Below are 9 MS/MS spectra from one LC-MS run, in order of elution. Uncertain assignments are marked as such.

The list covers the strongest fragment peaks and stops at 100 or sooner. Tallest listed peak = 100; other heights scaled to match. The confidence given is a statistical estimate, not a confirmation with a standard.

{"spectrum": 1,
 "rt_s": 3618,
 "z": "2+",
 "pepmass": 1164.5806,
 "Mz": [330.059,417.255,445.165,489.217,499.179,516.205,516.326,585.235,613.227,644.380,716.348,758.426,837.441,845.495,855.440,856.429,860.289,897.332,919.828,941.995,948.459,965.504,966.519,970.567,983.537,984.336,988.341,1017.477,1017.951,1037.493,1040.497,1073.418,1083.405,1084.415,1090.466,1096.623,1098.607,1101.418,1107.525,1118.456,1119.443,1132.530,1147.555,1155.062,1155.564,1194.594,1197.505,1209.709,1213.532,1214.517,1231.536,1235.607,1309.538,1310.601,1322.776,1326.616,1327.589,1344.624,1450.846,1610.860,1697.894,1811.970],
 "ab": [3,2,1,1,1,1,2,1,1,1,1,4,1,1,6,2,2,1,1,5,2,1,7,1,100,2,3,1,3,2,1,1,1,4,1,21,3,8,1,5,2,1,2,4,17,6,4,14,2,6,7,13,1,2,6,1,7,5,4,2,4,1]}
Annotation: 417.255 [y3], 516.326 [y4], 644.380 [y5], 758.426 [y6], 983.537 [y8], 1096.623 [y9], 1209.709 [y10], 1322.776 [y11], 1450.846 [y12], 1610.860 [y13], 1697.894 [y14], 1811.970 [y15], 941.995 [y16++], 445.165 [b4], 516.205 [b5], 1118.456 [b10], 1231.536 [b11], 1344.624 [b12], 966.519 [y8-NH3], 499.179 [b5-NH3], 613.227 [b6-NH3], 860.289 [b8-NH3], 988.341 [b9-NH3], 1101.418 [b10-NH3], 1213.532 [b11-H2O], 1214.517 [b11-NH3], 1326.616 [b12-H2O], 1327.589 [b12-NH3], 1155.062 [precursor-H2O++], 1155.564 [precursor-NH3++]
Candidates:
* NTNDANSC(cam)QIIIPQNQVNRK selected as M+1	0.90
Mods: carbamidomethylation on C8; Molecular formula: C94H159N33O34S; Order taken from the database: N1-D4, P13-Q14, N18-K20

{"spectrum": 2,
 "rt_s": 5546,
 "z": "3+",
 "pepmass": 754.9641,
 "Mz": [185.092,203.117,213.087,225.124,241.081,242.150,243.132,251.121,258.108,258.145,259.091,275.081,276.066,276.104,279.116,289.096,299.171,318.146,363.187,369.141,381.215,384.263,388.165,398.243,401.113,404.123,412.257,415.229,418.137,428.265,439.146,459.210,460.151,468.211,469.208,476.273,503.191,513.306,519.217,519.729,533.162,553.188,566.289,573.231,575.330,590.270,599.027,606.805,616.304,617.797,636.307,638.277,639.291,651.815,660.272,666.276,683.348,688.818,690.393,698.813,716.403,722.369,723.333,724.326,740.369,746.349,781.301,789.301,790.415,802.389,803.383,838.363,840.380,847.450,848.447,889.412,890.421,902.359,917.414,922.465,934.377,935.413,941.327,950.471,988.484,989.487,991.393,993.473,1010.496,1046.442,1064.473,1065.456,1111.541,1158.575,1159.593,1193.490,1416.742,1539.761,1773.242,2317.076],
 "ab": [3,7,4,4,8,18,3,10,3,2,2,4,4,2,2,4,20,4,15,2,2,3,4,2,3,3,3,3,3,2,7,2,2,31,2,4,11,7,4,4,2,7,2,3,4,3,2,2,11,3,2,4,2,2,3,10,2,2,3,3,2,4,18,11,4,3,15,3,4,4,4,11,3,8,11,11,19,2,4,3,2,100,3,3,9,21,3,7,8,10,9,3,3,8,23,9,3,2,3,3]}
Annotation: 363.187 [y3], 476.273 [y4], 636.307 [y5], 723.333 [y6], 838.363 [y7], 935.413 [y8], 468.211 [y8++], 1064.473 [y9], 1193.490 [y10], 279.116 [b2], 439.146 [b3], 553.188 [b4], 666.276 [b5], 781.301 [b6], 941.327 [b7], 258.145 [y2-H2O], 917.414 [y8-H2O], 459.210 [y8-H2O++], 1046.442 [y9-H2O], 251.121 [a2], 638.277 [a5], 185.092 [internal PD-CO], 213.087 [internal PD], 241.081 [internal EE-H2O], 258.108 [internal QE], 259.091 [internal EE], 275.081 [internal C(cam)N], 276.066 [internal DC(cam)], 289.096 [internal C(cam)Q], 388.165 [internal C(cam)NL], 404.123 [internal DC(cam)Q], 418.137 [internal C(cam)QE], 460.151 [internal PDSC(cam)], 503.191 [internal C(cam)NLD], 533.162 [internal DC(cam)QE], 573.231 [internal PDSC(cam)I]
Candidates:
* FMC(cam)NLDC(cam)QEEPDSC(cam)ISEK selected as M+1	0.65
* FMC(cam)NLDC(cam)Q(deam)EEPDSC(cam)ISEK	0.25
Either deamidation, or the instrument picked a heavier isotope.
Protein: Alpha-galactosidase A (GLA, P06280)

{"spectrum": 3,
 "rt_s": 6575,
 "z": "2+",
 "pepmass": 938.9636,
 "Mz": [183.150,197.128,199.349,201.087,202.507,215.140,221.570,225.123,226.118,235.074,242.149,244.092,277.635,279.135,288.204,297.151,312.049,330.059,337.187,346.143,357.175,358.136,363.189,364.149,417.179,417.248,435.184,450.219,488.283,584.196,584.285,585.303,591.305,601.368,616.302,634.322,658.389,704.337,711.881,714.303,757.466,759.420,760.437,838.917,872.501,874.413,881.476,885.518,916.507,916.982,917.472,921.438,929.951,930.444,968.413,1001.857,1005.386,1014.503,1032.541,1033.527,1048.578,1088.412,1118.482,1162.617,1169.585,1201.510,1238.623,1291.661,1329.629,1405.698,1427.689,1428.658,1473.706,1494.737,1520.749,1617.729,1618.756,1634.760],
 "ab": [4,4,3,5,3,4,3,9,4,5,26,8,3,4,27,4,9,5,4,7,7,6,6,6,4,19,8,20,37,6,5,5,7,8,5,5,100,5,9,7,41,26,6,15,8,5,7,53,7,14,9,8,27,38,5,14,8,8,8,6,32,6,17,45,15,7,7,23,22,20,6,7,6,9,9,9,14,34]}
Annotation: 288.204 [y2], 417.248 [y3], 488.283 [y4], 601.368 [y5], 658.389 [y6], 757.466 [y7], 885.518 [y8], 1048.578 [y9], 1162.617 [y10], 1291.661 [y11], 1405.698 [y12], 1634.760 [y14], 242.149 [b2], 357.175 [b3], 714.303 [b6], 1617.729 [y14-NH3], 225.123 [b2-NH3], 1201.510 [b10-NH3], 929.951 [precursor-NH3++], 201.087 [internal AE], 244.092 [internal QD], 358.136 [internal QDN], 930.444 [precursor-NH3++ M+1]
Candidates:
* IQDNNENYQVGLAELR selected as M+1	0.90
Mods: none; Molecular formula: C79H126N24O29; Protein: RB1-inducible coiled-coil protein 1 (RB1CC1, Q8TDY2); Order taken from the database: I1-Q2, L15-R16

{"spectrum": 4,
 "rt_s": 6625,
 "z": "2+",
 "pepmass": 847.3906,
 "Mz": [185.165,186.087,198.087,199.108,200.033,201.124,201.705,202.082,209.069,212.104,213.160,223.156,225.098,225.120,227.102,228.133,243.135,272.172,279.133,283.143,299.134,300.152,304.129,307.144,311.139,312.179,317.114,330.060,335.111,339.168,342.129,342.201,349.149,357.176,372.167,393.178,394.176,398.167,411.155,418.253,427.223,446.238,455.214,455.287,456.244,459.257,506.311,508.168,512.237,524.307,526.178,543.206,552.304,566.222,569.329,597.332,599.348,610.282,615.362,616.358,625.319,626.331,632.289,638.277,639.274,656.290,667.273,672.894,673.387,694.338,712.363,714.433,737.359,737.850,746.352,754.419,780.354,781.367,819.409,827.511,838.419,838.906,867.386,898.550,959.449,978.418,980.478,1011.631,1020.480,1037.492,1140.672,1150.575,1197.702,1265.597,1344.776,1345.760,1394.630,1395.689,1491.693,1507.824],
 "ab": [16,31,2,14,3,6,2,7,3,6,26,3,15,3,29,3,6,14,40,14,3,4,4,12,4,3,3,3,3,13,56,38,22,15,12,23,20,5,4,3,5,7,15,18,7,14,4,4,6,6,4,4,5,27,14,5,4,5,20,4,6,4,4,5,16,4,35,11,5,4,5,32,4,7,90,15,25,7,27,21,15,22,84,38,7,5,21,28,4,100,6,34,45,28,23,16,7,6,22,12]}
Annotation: 307.144 [y2], 394.176 [y3], 566.222 [y5], 667.273 [y6], 780.354 [y7], 867.386 [y8], 980.478 [y9], 1037.492 [y10], 1150.575 [y11], 1265.597 [y12], 1394.630 [y13], 1491.693 [y14], 746.352 [y14++], 202.082 [b2], 299.134 [b3], 543.206 [b5], 656.290 [b6], 1020.480 [y10-NH3], 737.850 [y14-NH3++], 411.155 [b4-NH3], 526.178 [b5-NH3], 638.277 [b6-H2O], 342.129 [internal PED], 455.214 [internal PEDL], 512.237 [internal PEDLG], 625.319 [internal PEDLGL], 639.274 [b6-H2O M+1]
Candidates:
* NSPEDLGLSLTGDSC(cam)K selected as M+1	0.90
Mods: carbamidomethylation on C15; Molecular formula: C68H113N19O29S; Protein: TP53-binding protein 1 (TP53BP1, Q12888); Order taken from the database: N1-S2, G12-D13, C15-K16

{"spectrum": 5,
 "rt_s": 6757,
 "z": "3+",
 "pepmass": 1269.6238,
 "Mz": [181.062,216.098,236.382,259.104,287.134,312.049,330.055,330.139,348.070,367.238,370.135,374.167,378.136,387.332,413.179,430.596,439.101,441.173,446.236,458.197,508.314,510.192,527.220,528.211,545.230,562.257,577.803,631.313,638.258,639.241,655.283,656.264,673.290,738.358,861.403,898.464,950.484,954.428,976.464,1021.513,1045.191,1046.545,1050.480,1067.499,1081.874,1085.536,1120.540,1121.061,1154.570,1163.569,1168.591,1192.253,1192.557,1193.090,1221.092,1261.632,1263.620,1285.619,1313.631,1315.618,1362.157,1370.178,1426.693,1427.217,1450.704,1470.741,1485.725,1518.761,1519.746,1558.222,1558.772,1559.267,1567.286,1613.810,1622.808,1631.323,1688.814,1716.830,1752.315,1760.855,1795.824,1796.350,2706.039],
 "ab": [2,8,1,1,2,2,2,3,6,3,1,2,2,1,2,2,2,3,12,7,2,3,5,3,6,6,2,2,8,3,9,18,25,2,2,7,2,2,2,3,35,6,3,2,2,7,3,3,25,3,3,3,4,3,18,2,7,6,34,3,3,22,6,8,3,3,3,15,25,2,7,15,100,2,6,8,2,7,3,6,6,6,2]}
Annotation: 446.236 [y4], 631.313 [y6], 1163.569 [y11], 1485.725 [y15], 898.464 [y18++], 1120.540 [y22++], 1221.092 [y25++], 1313.631 [y27++], 1370.178 [y28++], 1426.693 [y29++], 1518.761 [y31++], 1567.286 [y32++], 1631.323 [y33++], 1716.830 [y35++], 216.098 [b2], 287.134 [b3], 374.167 [b4], 545.230 [b6], 673.290 [b7], 954.428 [b10], 1067.499 [b11], 1558.772 [y32-NH3++], 1622.808 [y33-NH3++], 413.179 [b5-H2O], 527.220 [b6-H2O], 528.211 [b6-NH3], 655.283 [b7-H2O], 656.264 [b7-NH3], 1050.480 [b11-NH3], 1263.620 [precursor-NH3+++], 259.104 [internal SGN], 330.139 [internal ASGN], 508.314 [internal PPSIL], 1559.267 [y32-NH3++ M+1]
Candidates:
* SQASGNQPPSILGQGGSAQNMGPRPGAPSQGLFGQPSSR selected as M+1	0.90
Mods: none; Molecular formula: C158H253N53O55S; Protein: Nuclear receptor coactivator 5 (NCOA5, Q9HCD5); Order taken from the database: S1-Q2, G5-N6, P9-S10, G13-Q14, G15-S17, A18-M21, G22-R24, P25-P28, S29-F33, G34-Q35, P36-R39

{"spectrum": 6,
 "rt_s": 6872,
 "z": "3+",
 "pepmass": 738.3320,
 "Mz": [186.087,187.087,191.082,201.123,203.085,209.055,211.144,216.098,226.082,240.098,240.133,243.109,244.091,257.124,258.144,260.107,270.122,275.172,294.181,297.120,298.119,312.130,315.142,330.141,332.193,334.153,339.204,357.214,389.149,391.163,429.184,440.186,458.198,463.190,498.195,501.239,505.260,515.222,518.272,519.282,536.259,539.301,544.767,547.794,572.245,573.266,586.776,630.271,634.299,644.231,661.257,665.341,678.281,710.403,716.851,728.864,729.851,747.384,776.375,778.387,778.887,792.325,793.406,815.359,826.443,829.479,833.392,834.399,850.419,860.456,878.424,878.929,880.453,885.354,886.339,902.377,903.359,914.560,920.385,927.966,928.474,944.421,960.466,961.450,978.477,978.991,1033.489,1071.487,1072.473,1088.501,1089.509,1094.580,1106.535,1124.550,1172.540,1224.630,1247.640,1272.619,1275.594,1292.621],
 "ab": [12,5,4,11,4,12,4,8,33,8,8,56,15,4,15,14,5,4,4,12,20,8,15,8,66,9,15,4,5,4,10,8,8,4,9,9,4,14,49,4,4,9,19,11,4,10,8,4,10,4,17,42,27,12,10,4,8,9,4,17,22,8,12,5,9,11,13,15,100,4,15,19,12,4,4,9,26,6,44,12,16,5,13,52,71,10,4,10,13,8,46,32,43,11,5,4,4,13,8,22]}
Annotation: 275.172 [y2], 332.193 [y3], 518.272 [y4], 665.341 [y5], 793.406 [y6], 850.419 [y7], 978.477 [y8], 1106.535 [y9], 1292.621 [y10], 243.109 [b2], 330.141 [b3], 458.198 [b4], 515.222 [b5], 678.281 [b6], 792.325 [b7], 920.385 [b8], 258.144 [y2-NH3], 501.239 [y4-NH3], 776.375 [y6-NH3], 833.392 [y7-NH3], 961.450 [y8-NH3], 1089.509 [y9-NH3], 1275.594 [y10-NH3], 226.082 [b2-NH3], 312.130 [b3-H2O], 440.186 [b4-H2O], 498.195 [b5-NH3], 661.257 [b6-NH3], 902.377 [b8-H2O], 903.359 [b8-NH3], 186.087 [internal QG], 216.098 [internal QS], 257.124 [internal QQ], 334.153 [internal FW], 463.190 [internal QGYN], 834.399 [y7-NH3 M+1]
Candidates:
* NQSQGYNQWQQGQFWGQK selected as M+1	0.90
Mods: none; Molecular formula: C98H134N30O30; Protein: Heterogeneous nuclear ribonucleoprotein U (HNRNPU, Q00839); Order taken from the database: N1-Q2, Q17-K18

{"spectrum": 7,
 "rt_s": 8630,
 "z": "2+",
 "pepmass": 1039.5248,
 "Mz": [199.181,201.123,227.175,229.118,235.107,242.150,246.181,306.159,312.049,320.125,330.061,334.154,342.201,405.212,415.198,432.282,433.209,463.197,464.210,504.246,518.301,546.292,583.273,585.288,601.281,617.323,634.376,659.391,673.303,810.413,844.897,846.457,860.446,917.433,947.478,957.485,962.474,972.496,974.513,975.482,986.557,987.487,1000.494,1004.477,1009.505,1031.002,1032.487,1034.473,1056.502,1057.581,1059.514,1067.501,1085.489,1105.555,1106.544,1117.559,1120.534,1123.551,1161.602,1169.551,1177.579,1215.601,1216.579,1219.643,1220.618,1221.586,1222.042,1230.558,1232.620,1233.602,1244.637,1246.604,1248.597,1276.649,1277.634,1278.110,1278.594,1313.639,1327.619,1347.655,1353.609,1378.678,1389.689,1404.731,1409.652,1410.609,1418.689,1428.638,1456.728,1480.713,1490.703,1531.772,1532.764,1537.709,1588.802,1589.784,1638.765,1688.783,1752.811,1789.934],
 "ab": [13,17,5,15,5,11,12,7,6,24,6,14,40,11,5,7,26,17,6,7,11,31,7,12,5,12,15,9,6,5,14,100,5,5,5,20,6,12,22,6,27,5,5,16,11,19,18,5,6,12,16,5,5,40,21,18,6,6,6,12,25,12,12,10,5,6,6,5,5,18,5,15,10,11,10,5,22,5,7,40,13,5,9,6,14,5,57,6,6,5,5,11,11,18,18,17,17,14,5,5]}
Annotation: 246.181 [y2], 432.282 [y4], 634.376 [y6], 846.457 [y8], 974.513 [y9], 1105.555 [y10], 1233.602 [y11], 1347.655 [y12], 1418.689 [y13], 1531.772 [y14], 1588.802 [y15], 227.175 [b2], 342.201 [b3], 546.292 [b5], 957.485 [y9-NH3], 1215.601 [y11-H2O], 1216.579 [y11-NH3], 917.433 [y17-NH3++], 199.181 [a2], 242.150 [internal GIA], 320.125 [internal DFG], 433.209 [internal IDFG], 601.281 [internal PDTTSV], 1532.764 [y14 M+1]
Candidates:
* LIDFGIANQMQPDTTSVVK selected as M+1	0.90
Mods: none; Molecular formula: C91H149N23O30S; Protein: Dual specificity protein kinase TTK (TTK, P33981); Order taken from the database: P12-D13, S16-V17, V18-K19

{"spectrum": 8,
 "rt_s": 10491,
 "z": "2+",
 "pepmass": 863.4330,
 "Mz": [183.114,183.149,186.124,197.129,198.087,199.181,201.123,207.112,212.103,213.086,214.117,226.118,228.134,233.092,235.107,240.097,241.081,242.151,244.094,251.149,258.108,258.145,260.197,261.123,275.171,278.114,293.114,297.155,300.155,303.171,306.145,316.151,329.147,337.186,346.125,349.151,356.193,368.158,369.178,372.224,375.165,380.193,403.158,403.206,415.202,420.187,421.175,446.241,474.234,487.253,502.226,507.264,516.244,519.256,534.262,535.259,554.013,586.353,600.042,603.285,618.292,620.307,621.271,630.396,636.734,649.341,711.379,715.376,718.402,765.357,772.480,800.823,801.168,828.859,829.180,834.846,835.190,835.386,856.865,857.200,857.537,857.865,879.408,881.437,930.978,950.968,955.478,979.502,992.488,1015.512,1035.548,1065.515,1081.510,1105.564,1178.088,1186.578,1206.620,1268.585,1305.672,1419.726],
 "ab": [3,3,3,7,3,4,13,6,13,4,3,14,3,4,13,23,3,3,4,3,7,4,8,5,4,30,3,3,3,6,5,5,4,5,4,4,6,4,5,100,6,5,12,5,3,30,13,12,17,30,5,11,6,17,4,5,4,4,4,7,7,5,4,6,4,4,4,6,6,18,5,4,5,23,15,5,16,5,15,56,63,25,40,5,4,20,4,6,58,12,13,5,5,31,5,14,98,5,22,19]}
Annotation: 275.171 [y2], 372.224 [y3], 487.253 [y4], 618.292 [y5], 765.357 [y6], 879.408 [y7], 992.488 [y8], 1105.564 [y9], 1206.620 [y10], 1305.672 [y11], 1419.726 [y12], 306.145 [b3], 420.187 [b4], 519.256 [b5], 620.307 [b6], 258.145 [y2-NH3], 403.158 [b4-NH3], 502.226 [b5-NH3], 603.285 [b6-NH3], 715.376 [b7-H2O], 183.114 [internal VT-H2O], 186.124 [internal NV-CO], 201.123 [internal VT], 207.112 [internal AY-CO], 213.086 [internal DP], 214.117 [internal NV], 226.118 [internal PQ], 228.134 [internal LN], 235.107 [internal AY], 278.114 [internal YN], 349.151 [internal AYN]
Candidates:
* AAYNVTLLNFMDPQK selected as M+1	0.90
Mods: none; Molecular formula: C78H121N19O23S; Protein: Alpha-ketoglutarate-dependent dioxygenase FTO (FTO, Q9C0B1); Order taken from the database: A1-Y3, Q14-K15

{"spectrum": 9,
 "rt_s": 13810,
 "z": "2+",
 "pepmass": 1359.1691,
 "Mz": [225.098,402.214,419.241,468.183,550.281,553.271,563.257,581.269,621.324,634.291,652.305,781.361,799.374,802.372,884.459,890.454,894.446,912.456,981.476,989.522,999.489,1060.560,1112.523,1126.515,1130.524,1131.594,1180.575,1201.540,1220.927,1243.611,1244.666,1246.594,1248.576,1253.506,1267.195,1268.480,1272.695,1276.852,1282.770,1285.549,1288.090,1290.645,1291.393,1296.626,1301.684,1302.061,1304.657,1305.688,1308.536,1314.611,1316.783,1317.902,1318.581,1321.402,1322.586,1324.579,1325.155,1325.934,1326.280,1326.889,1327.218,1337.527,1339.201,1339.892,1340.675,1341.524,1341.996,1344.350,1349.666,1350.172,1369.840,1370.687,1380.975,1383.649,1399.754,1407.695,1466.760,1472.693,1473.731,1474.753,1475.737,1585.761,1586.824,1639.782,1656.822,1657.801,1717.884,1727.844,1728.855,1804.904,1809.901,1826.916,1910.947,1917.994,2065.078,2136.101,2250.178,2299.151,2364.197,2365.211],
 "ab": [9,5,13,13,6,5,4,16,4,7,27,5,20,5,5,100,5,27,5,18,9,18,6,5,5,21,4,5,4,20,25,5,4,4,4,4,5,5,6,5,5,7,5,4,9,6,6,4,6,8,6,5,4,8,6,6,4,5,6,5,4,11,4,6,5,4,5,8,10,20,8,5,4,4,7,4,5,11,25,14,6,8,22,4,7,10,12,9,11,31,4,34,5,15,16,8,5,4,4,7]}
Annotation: 419.241 [y3], 550.281 [y4], 621.324 [y5], 890.454 [y8], 989.522 [y9], 1060.560 [y10], 1131.594 [y11], 1244.666 [y12], 1473.731 [y14], 1586.824 [y15], 1717.884 [y16], 1804.904 [y17], 1917.994 [y18], 2065.078 [y19], 2136.101 [y20], 2364.197 [y22], 225.098 [b2], 468.183 [b4], 581.269 [b5], 652.305 [b6], 799.374 [b7], 912.456 [b8], 999.489 [b9], 1130.524 [b10], 1243.611 [b11], 1472.693 [b13], 1585.761 [b14], 1656.822 [b15], 1727.844 [b16], 1826.916 [b17], 402.214 [y3-NH3], 563.257 [b5-H2O], 634.291 [b6-H2O], 781.361 [b7-H2O], 894.446 [b8-H2O], 981.476 [b9-H2O], 1112.523 [b10-H2O], 1639.782 [b15-NH3], 1809.901 [b17-NH3], 553.271 [a5], 884.459 [a8], 1349.666 [precursor-H2O++], 1350.172 [precursor-NH3++], 1728.855 [b16 M+1], 2365.211 [y22 M+1]
Candidates:
* HSQDLAFLSMLNDIAAVPATAMPFR selected as M+1	0.90
Mods: none; Molecular formula: C121H190N32O35S2; Protein: Fatty acid synthase (FASN, P49327); Order taken from the database: H1-S2, N12-D13, P18-T20, P23-R25

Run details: The analysed material came from Homo sapiens. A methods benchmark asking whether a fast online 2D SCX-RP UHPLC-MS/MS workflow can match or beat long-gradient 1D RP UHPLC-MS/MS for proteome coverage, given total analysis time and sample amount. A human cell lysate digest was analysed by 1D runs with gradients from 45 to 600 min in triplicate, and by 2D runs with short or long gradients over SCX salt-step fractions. Human cell lysate tryptic digest; online SCX (homemade column, salt steps 5–500 mM plus flow-through) to trap to 50 cm EASY-Spray C18 RP UHPLC, or 1D RP gradients 45–600 min; Q Exactive DDA. Sample details: material: cell lysate tryptic digest; method: 1D RP UHPLC-MS/MS, 240 min gradient. The proteins were cleaved with trypsin. Fragmentation was carried out by HCD.